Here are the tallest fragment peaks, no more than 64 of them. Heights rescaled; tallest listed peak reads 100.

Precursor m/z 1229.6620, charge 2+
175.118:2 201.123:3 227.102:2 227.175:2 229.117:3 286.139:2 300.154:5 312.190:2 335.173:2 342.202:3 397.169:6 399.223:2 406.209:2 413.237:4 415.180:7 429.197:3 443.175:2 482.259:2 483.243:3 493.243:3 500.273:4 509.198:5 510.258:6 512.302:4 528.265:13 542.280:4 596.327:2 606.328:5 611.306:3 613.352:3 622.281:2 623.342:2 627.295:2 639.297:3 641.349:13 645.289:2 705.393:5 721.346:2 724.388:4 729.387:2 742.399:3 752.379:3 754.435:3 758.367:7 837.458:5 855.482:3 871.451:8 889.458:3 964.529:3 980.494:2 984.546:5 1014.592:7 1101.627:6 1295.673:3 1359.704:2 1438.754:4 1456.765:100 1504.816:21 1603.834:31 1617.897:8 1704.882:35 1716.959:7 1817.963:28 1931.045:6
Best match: EVADLILTFPEESPVIVLSAMGK
Certainty: very strong
Modifications: none; Elemental formula: C112H184N24O35S; Calculated monoisotopic mass: 2457.3077 Da; Precursor error: +0.7 ppm; Intensity explained: 74%
Annotation: 201.12 = a2, 227.10 = internal PE, 227.18 = internal LI, 229.12 = b2, 286.14 = internal VAD, 300.15 = b3, 335.17 = y3, 342.20 = internal DLI, 397.17 = b4-H2O, 399.22 = internal VADL, 406.21 = y4, 413.24 = internal ADLI, 415.18 = b4, 443.18 = internal PEES, 493.24 = y5, 500.27 = a5, 510.26 = b5-H2O, 528.27 = b5, 606.33 = y6, 613.35 = a6, 623.34 = b6-H2O, 639.30 = internal PEESPV, 641.35 = b6, 705.39 = y7, 754.44 = b7, 855.48 = b8, 984.55 = b9-H2O, 1014.59 = y10, 1101.63 = y11, 1359.70 = y13, 1438.75 = y14-H2O, 1456.77 = y14, 1603.83 = y15, 1704.88 = y16, 1817.96 = y17, 1931.05 = y18

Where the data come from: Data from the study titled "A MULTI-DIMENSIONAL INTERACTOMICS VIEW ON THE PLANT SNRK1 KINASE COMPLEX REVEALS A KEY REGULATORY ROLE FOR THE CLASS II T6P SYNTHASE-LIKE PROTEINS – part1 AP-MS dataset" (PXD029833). Sample: Arabidopsis thaliana. Digestion: trypsin.